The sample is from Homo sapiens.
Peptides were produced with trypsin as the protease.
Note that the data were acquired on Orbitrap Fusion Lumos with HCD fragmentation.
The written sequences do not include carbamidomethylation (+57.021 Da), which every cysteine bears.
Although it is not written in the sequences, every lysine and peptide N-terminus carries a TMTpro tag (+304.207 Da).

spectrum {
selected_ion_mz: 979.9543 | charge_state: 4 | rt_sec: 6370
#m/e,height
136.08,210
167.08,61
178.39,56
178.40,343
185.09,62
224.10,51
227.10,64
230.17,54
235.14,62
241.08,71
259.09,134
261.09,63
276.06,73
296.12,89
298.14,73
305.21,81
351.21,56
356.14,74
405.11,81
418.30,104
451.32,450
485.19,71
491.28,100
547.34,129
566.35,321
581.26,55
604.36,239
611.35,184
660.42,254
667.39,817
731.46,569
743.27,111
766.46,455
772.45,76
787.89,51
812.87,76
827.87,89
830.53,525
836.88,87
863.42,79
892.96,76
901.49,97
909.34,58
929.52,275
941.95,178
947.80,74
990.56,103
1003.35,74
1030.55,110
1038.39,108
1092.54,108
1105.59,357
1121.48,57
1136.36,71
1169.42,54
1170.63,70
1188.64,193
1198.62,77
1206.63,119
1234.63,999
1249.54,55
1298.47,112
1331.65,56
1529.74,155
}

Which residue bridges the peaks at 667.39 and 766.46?
The two peaks differ by 99.07; this matches valine (V), residue mass 99.07.

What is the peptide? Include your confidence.
LELAVCDEPS(ph)EPEEEEEMEVGTTYVTDK - near certain, 98%

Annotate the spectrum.
451.32 = y1 | 566.35 = y2 | 667.39 = y3 | 766.46 = y4 | 929.52 = y5 | 1188.64 = y8 | 418.30 = b1 | 547.34 = b2 | 660.42 = b3 | 731.46 = b4 | 830.53 = b5 | 990.56 = b6 | 1105.59 = b7 | 1234.63 = b8 | 1170.63 = y8-H2O | 1529.74 = b11-H3PO4 | 1206.63 = a8 | 227.10 = internal EP | 241.08 = internal EE-H2O | 259.09 = internal EE | 261.09 = internal EM | 276.06 = internal CD | 356.14 = internal EPE | 405.11 = internal CDE | 485.19 = internal EPEE | 743.27 = internal PEEEEE | 136.08 = imm Y | 305.21 = tag ion

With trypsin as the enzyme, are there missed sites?
No.